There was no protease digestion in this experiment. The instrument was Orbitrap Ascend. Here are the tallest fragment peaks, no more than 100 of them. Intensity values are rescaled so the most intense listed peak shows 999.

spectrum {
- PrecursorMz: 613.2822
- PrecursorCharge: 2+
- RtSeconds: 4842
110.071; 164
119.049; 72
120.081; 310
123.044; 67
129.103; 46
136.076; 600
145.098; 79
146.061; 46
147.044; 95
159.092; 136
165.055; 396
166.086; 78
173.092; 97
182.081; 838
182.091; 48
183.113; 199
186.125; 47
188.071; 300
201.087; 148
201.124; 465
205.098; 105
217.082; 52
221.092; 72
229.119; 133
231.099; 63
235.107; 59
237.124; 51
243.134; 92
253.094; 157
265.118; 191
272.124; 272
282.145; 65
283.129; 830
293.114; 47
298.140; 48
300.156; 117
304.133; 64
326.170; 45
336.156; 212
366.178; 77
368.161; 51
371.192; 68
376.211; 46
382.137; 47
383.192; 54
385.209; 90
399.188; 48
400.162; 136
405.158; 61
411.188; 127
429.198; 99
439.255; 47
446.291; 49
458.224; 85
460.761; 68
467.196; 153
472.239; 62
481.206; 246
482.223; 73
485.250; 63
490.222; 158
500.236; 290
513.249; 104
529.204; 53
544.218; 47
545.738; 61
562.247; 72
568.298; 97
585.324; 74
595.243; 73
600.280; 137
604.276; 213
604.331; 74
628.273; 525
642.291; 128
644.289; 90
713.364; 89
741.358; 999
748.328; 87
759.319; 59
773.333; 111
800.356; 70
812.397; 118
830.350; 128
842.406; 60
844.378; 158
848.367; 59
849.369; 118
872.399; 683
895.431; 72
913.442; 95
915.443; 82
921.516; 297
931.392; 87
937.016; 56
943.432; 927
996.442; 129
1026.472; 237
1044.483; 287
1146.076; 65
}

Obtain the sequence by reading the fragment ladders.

Precursor (2+) at m/z 613.2822: neutral mass 1224.550 Da.

b ladder, starting at 1.007 for a proton, read from the N-terminus:
b2 229.119: +228.112 = a gap (could be D + L/I, or E + V, or M + P, in either order)
b3 366.178: +137.059 = H
b4 481.206: +115.028 = D
b5 628.273: +147.067 = F
b6 741.358: +113.085 = L/I
b7 872.399: +131.041 = M
b8 943.432: +71.033 = A
b9 1044.483: +101.051 = T
Difference between MH+ less water and the last b ion: 163.06 = Y

So far the sequence reads [228.112 Da]HDFLMATY, with masses in place of the unread parts. L = Leu or Ile.

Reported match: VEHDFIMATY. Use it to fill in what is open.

VE weighs 228.111, for the gap of 228.112.
The peptide's calculated mass is 1224.549 Da.

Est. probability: 99%
Peaks accounted for:
imm H	110.071
imm F	120.081
imm Y	136.076
int(AT-CO)	145.098
int(AT)	173.092
y1+	182.081
a2+	201.124
b2+	229.119
int(HD)	253.094
y2-H2O+	265.118
y2+	283.129
int(MAT)	304.133
y3-H2O+	336.156
b3+	366.178
int(EHD)	382.137
int(HDF)	400.162
y4-H2O+	467.196
b4+	481.206
y8-H2O++	490.222
int(HDFI)	513.249
int(EHDF)	529.204
a5+	600.280
parent-H2O++	604.276
b5+	628.273
a6+	713.364
b6+	741.358
b7+	872.399
a8+	915.443
b8+	943.432
b9-H2O+	1026.472
b9+	1044.483